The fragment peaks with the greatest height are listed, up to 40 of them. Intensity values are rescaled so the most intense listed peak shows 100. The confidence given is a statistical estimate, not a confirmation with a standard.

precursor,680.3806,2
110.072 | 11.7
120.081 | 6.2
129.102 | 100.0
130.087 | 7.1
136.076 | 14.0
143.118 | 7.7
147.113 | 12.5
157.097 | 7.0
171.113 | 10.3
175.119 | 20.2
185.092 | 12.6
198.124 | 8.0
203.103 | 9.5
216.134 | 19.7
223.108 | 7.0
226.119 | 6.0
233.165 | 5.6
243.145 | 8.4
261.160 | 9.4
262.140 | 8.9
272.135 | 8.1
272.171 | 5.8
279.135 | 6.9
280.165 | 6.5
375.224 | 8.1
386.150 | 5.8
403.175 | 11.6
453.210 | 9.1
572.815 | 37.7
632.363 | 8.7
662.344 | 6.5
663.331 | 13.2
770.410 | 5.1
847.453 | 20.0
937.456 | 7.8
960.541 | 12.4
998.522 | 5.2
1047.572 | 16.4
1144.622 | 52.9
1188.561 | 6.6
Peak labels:
147.113 → y1 +K
262.140 → y2 +D
375.224 → y3 +L
632.363 → y6 +TGV
847.453 → y8 +SQ
960.541 → y9 +L
1047.572 → y10 +S
1144.622 → y11 +P
572.815 → y11++
216.134 → b2 +SK
129.102 → y1-H2O
130.087 → y1-NH3
198.124 → b2-H2O
Likeliest peptide: SKPSLSQTGVLDK
Confidence: near certain, 99%
Lower-ranked matches: -
Modified residues: none
Formula: C58H102N16O21
Share of listed intensity explained: 57%
Cleavages seen: 8 of 12
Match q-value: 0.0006
Precursor neutral mass: 1358.747 Da
Residues the ladder does not order: S1-K2, S6-Q7, T8-V10

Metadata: Digestion enzyme: trypsin. The mass spectrometer used for acquisition was Q Exactive.